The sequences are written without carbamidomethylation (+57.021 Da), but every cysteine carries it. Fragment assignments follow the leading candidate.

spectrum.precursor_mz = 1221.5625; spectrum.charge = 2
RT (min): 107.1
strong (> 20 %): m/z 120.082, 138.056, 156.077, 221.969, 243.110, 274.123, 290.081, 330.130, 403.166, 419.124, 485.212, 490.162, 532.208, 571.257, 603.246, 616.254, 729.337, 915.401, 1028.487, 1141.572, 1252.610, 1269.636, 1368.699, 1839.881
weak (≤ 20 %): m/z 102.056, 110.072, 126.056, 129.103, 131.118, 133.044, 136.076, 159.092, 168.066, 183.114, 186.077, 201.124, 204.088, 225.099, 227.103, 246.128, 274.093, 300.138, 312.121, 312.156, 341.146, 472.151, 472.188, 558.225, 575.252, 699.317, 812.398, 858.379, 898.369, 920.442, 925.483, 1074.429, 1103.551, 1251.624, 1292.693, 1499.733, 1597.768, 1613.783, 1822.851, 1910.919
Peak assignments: 102.06 Imm-E, 110.07 Imm-H, 133.04 Imm-C(cam), 156.08 y1, 225.10 y2-H2O, 227.10 int PE, 243.11 y2, 246.13 a2, 274.12 b2, 290.08 int CE, 312.12 int EEA-H2O, 330.13 int EEA, 341.15 int PEN, 403.17 b3, 419.12 int CEE, 472.19 int PENM, 485.21 y4, 490.16 int CEEA, 532.21 b4, 571.26 int PENMV, 575.25 a5, 603.25 b5, 616.25 y5, 699.32 int PENMVQ, 729.34 y6, 858.38 y7, 898.37 y8-NH3, 915.40 y8, 920.44 y16++, 1028.49 y9, 1074.43 b9, 1141.57 y10, 1251.62 y11-H2O, 1252.61 y11-NH3, 1269.64 y11, 1368.70 y12, 1499.73 y13, 1613.78 y14, 1822.85 y16-NH3, 1839.88 y16, 1910.92 y17
What it could be: {"ICEEAPENMVQLLGELMNQSH": 0.99}
Chemical formula: C101H164N28O36S3
Cleavages seen: 17 of 20
Protein match: N-acetylgalactosamine kinase (GALK2, Q01415)
Position in protein: 348-368
Precursor neutral mass: 2441.110 Da
Order not shown by the fragments: I1-C2, P6-E7, N18-Q19

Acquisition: This sample is of Homo sapiens origin. Experimental condition: material: bladder tissue; method: LC-MS/MS, Q Exactive HF. Fragmentation mode: HCD.